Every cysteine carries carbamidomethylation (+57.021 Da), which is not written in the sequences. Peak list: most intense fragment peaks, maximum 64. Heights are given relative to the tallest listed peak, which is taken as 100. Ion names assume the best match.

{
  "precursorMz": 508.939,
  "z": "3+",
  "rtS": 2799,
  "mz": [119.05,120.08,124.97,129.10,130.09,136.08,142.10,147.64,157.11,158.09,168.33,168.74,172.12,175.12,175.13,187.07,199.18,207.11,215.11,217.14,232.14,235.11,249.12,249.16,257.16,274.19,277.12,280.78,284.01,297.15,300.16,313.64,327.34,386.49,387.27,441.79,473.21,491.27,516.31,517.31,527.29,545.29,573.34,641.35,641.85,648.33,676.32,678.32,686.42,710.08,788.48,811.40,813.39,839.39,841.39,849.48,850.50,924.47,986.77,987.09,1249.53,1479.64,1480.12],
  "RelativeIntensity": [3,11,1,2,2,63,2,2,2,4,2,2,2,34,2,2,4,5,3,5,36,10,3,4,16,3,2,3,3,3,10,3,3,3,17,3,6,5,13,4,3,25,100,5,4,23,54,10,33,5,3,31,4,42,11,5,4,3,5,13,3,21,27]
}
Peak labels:
| m/z | ion |
|---|---|
| 175.12 | y1+ +R |
| 274.19 | y2+ +V |
| 387.27 | y3+ +L |
| 516.31 | y4+ +E |
| 573.34 | y5+ +G |
| 686.42 | y6+ +L |
| 849.48 | y7+ +Y |
| 839.39 | b7+ |
| 157.11 | y1-H2O+ |
| 158.09 | y1-NH3+ |
| 257.16 | y2-NH3+ |
| 187.07 | GE internal |
| 300.16 | LGE internal |
| 136.08 | imm. Y |
Top candidate: (ac)-KMVSGMYLGELVR, 0.90
PTMs: acetylation on the N-terminus
Formula: C67H113N17O19S2
Monoisotopic mass: 1523.7840 Da
Protein: Hexokinase-1 (HK1, P19367)
Organism: Homo sapiens

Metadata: The biological material was derived from Homo sapiens. Fragmentation method: HCD.